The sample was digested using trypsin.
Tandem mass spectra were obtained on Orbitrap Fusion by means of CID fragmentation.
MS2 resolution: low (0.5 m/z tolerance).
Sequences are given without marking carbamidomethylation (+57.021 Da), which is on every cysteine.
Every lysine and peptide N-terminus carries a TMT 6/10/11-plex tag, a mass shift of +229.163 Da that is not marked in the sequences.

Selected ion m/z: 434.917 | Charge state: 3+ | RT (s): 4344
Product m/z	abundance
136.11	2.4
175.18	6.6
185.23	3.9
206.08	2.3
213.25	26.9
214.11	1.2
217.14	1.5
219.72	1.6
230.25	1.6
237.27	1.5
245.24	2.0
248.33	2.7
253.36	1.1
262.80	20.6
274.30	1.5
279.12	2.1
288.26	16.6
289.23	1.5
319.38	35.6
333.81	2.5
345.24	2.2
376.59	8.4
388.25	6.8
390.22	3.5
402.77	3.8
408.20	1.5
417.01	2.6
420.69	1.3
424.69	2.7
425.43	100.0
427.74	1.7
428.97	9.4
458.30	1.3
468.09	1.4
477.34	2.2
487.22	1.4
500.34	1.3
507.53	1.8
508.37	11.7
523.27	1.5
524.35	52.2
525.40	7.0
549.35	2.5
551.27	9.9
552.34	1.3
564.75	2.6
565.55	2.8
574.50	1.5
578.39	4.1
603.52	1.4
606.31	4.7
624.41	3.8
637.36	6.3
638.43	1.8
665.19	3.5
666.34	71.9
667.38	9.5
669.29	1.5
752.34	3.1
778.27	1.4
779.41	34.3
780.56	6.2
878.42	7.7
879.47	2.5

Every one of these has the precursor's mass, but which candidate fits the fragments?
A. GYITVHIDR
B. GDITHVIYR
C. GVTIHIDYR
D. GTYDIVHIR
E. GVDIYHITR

GTYDIVHIR, candidate D. Matched b and y ions stand at 6 for A, 3 for B, 5 for C, 18 for D and 4 for E.

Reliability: 0.99
Labelled peaks:
y_1+ 175.18
y_2+ 288.26
y_3+ 425.43
y_4+ 524.35
y_4++ 262.80
y_5+ 637.36
y_5++ 319.38
y_6+ 752.34
y_6++ 376.59
b_2+ 388.25
b_3+ 551.27
b_4+ 666.34
b_5+ 779.41
b_5++ 390.22
b_6+ 878.42
b_7++ 508.37
b_8++ 564.75
y_3++ or y_5+++ 213.25
precursor-H2O+++ 428.97
imm Y 136.11
y_4+ isotope 525.40
b_3+ isotope 552.34
y_5+ isotope 638.43
b_4+ isotope 667.38
b_5+ isotope 780.56
b_6+ isotope 879.47